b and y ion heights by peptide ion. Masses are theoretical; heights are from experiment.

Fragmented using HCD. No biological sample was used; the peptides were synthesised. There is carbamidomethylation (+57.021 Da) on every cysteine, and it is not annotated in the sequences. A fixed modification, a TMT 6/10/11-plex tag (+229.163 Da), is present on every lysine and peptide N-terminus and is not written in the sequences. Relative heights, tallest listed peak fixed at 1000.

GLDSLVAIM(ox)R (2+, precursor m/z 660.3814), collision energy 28
175.1190: 420 y1
287.1917: 80 b1
322.1544: 30 y2
400.2757: 130 b2
435.2384: 20 y3
506.2755: 50 y4
515.3027: 1000 b3
602.3347: 40 b4
605.3439: 20 y5
715.4188: 70 b5
805.4600: 200 y7
814.4872: 90 b6
885.5243: 110 b7
920.4870: 20 y8
998.6083: 60 b8

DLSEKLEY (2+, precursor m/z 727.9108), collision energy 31
345.1971: 280 b1
458.2812: 130 b2
516.3105: 150 b5++
545.3132: 100 b3
572.8525: 350 b6++
637.3738: 1000 b7++
674.3558: 180 b4
781.4657: 170 y4
910.5083: 110 y5
997.5403: 220 y6
1031.6138: 30 b5
1110.6244: 270 y7

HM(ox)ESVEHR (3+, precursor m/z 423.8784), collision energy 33
156.5926: 40 y2++
175.1190: 440 y1
184.1182: 200 b1++
257.6359: 330 b2++
270.6481: 60 y4++
312.1779: 630 y2
314.1641: 100 y5++
322.1572: 300 b3++
365.6732: 270 b4++
367.2291: 1000 b1
441.2205: 570 y3
452.2031: 30 y7++
514.2645: 70 b2
540.2889: 390 y4
627.3209: 530 y5
730.3391: 50 b4
756.3635: 160 y6

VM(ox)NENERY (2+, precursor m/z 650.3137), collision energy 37
182.0812: 434 y1
329.2386: 1000 b1
338.1823: 755 y2
467.2249: 170 y3
476.2740: 189 b2
559.7767: 189 b7++
581.2678: 642 y4
590.3170: 264 b3
719.3596: 377 b4
824.3533: 528 y6
962.4451: 358 b6
971.3887: 245 y7

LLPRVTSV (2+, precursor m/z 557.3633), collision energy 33
118.0863: 100 y1
205.1183: 640 y2
306.1660: 200 y3
343.2543: 810 b1
355.2498: 770 b4++
404.7840: 140 b5++
405.2344: 20 y4
455.3078: 260 b6++
456.3383: 1000 b2
498.8238: 530 b7++
561.3355: 40 y5
658.3882: 430 y6
771.4723: 440 y7

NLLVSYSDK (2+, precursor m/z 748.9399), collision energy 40
344.2131: 680 b1
376.2757: 1000 y1
457.2972: 680 b2
491.3027: 80 y2
570.3813: 590 b3
578.3347: 160 y3
669.4497: 250 b4
741.3980: 130 y4
756.4817: 120 b5
828.4301: 230 y5
927.4985: 140 y6
1040.5825: 50 y7
1153.6666: 40 y8

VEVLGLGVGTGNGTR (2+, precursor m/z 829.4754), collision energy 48
175.1190: 290 y1
276.1666: 40 y2
329.2386: 450 b1
333.1881: 70 y3
458.2812: 1000 b2
504.2525: 50 y5
557.3496: 350 b3
662.3217: 50 y7
670.4337: 160 b4
727.4551: 310 b5
818.4115: 40 y9
840.5392: 40 b6
897.5607: 130 b7
988.5170: 60 y11
1101.6011: 50 y12
1200.6696: 40 y13

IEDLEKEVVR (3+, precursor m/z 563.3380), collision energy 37
175.1190: 926 y1
274.1874: 42 y2
343.2543: 242 b1
373.2558: 189 y3
430.2818: 253 y5++
472.2969: 116 b2
494.8031: 21 y6++
502.2984: 42 y4
551.3451: 1000 y7++
587.3238: 726 b3
593.8578: 253 b6++
608.8586: 147 y8++
658.3791: 895 b7++
673.3799: 263 y9++
700.4079: 158 b4
707.9133: 537 b8++
757.4475: 589 b9++
829.4504: 116 b5

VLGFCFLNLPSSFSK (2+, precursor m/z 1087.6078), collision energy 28
329.2386: 320 b1
376.2757: 220 y1
442.3227: 310 b2
463.3078: 180 y2
499.3441: 160 b3
610.3762: 60 y3
646.4125: 190 b4
697.4082: 60 y4
784.4402: 30 y5
806.4432: 140 b5
881.4930: 1000 y6
923.4922: 50 y14++
994.5771: 160 y7
1066.5957: 300 b7
1108.6200: 180 y8
1180.6387: 170 b8
1221.7041: 90 y9
1293.7227: 310 b9
1368.7725: 50 y10

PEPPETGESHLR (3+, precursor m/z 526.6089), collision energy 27
175.1190: 90 y1
213.1346: 40 y3++
256.6506: 110 y4++
288.2030: 70 y2
321.1719: 40 y5++
349.6826: 200 y6++
400.2065: 680 y7++
425.2619: 120 y3
456.2656: 1000 b2
512.2939: 290 y4
513.2542: 70 y9++
553.3184: 540 b3
561.7805: 310 y10++
641.3365: 140 y5
645.8118: 50 b10++
698.3580: 430 y6
702.3538: 30 b11++
779.4137: 410 b5
799.4057: 390 y7
880.4614: 50 b6
928.4483: 100 y8
937.4828: 40 b7
1025.5011: 80 y9
1066.5254: 20 b8

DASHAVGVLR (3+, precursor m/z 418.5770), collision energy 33
175.1190: 250 y1
272.1843: 20 y5++
288.2030: 40 y2
320.6662: 980 b4++
345.1971: 110 b1
356.1848: 300 b5++
376.2323: 70 y7++
387.2714: 40 y3
405.7190: 30 b6++
416.2343: 210 b2
434.2297: 100 b7++
444.2929: 650 y4
483.7639: 10 b8++
503.2663: 1000 b3
543.3613: 620 y5
614.3984: 500 y6
640.3252: 70 b4
711.3623: 10 b5
751.4573: 20 y7

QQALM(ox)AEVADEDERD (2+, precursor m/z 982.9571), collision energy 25
290.1459: 95 y2
358.2288: 214 b1
419.1885: 1000 y3
486.2874: 119 b2
534.2155: 95 y4
557.3245: 143 b3
663.2580: 476 y5
670.4086: 167 b4
778.2850: 95 y6
817.4440: 95 b5
849.3221: 71 y7
916.4383: 333 b14++
948.3905: 143 y8
1017.5236: 119 b7
1116.5920: 95 b8
1148.4702: 119 y10
1295.5056: 71 y11
1302.6561: 214 b10
1431.6987: 71 b11
1546.7257: 333 b12
1675.7682: 71 b13

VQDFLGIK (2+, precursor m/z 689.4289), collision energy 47
329.2386: 640 b1
330.2363: 10 y4++
376.2757: 620 y1
457.2972: 230 b2
489.3598: 140 y2
546.3813: 300 y3
572.3242: 1000 b3
659.4653: 100 y4
719.3926: 230 b4
806.5338: 80 y5
832.4766: 90 b5
889.4981: 130 b6
921.5607: 20 y6
1002.5822: 10 b7
1049.6193: 10 y7

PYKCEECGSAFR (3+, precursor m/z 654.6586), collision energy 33
175.1190: 1000 y1
322.1874: 60 y2
327.2230: 10 b1
349.1580: 10 y6++
393.2245: 40 y3
424.2757: 320 b3++
480.2565: 30 y4
490.2863: 120 b2
504.2910: 170 b4++
537.2780: 120 y5
568.8124: 450 b5++
633.3337: 520 b6++
697.3086: 210 y6
713.3490: 90 b7++
736.8448: 90 y10++
741.8597: 130 b8++
785.3757: 320 b9++
818.3765: 70 y11++
820.8943: 450 b10++
826.3512: 140 y7
894.4285: 300 b11++
955.3938: 40 y8
1115.4244: 60 y9